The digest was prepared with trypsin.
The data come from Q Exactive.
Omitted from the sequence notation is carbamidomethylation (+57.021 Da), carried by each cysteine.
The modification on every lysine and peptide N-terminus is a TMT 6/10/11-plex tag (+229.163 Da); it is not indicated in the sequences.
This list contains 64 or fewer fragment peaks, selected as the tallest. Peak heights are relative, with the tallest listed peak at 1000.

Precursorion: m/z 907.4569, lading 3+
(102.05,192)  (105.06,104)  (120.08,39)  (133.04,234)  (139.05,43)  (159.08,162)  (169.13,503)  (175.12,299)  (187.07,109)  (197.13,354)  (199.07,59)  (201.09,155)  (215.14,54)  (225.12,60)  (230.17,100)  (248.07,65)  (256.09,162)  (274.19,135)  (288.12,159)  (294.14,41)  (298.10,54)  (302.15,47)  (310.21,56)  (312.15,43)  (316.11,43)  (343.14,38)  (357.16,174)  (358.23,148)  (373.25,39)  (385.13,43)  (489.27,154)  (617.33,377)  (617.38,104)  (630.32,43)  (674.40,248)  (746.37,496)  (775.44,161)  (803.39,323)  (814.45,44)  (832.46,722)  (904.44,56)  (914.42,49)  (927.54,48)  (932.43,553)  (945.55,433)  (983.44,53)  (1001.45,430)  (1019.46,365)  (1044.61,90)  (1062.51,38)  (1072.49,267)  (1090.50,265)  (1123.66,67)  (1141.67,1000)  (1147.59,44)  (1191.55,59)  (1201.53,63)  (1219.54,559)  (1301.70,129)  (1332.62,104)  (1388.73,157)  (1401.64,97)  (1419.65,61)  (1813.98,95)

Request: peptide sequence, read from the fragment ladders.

The neutral mass of the precursor (m/z 907.4569, 3+) is 2719.349 Da.

Starting from water plus a proton (19.018), the y series reads from the C-terminus:
y1 175.12: +156.10 = R
y2 274.19: +99.07 = V
y3 373.25: +99.06 = V
y5 617.38: +244.13 = a gap that fits F + P, or L/I + M (order open)
y6 674.40: +57.02 = G
y7 775.44: +101.04 = T
y8 832.46: +57.02 = G
y9 945.55: +113.09 = L/I
y10 1044.61: +99.06 = V
y11 1141.67: +97.06 = P
y12 1301.70: +160.03 = C(+57.02)
y13 1388.73: +87.03 = S
Whole peptide (MH+) minus the last y ion: 1331.63 = an unresolved gap

b series, reading in from the N-terminus, initial value a proton (1.007):
b1 358.23: +357.22 = Q with the terminal +229.16
b2 489.27: +131.04 = M
b3 617.33: +128.06 = Q
b4 746.37: +129.04 = E
b5 803.39: +57.02 = G
b6 932.43: +129.04 = E
b7 1019.46: +87.03 = S
b8 1090.50: +71.04 = A
b9 1219.54: +129.04 = E
b10 1332.62: +113.08 = L/I
b11 1419.65: +87.03 = S

Together the steps give QMQEGESAELSCPVLGTG(244.13 Da)VVR, with each open stretch written as its mass. Read L as L or I.

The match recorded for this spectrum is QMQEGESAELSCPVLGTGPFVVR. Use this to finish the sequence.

244.13 = PF (calculated 244.121)
Whole peptide: calculated 2719.351 Da, measured 2719.349.

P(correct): 0.99
Identified fragments:
imm. E: 102.05
imm. F: 120.08
imm. C(cam): 133.04
internal-SA: 159.08
internal-PV-CO: 169.13
y1: 175.12
internal-EG: 187.07
internal-PV: 197.13
internal-AE: 201.09
intact tag: 230.17
internal-SC: 248.07
y2: 274.19
internal-ESA: 288.12
internal-EGE-H2O: 298.10
internal-GPF: 302.15
internal-PVL: 310.21
internal-EGE: 316.11
internal-CPV: 357.16
b1: 358.23
y3: 373.25
b2: 489.27
b3: 617.33
y5: 617.38
y6: 674.40
b4: 746.37
y7: 775.44
b5: 803.39
y8-H2O: 814.45
y8: 832.46
a6: 904.44
b6-H2O: 914.42
y9-H2O: 927.54
b6: 932.43
y9: 945.55
b7-H2O: 1001.45
b7: 1019.46
y10: 1044.61
a8: 1062.51
b8-H2O: 1072.49
b8: 1090.50
y11-H2O: 1123.66
y11: 1141.67
a9: 1191.55
b9-H2O: 1201.53
b9: 1219.54
y12: 1301.70
b10: 1332.62
y13: 1388.73
b11-H2O: 1401.64
b11: 1419.65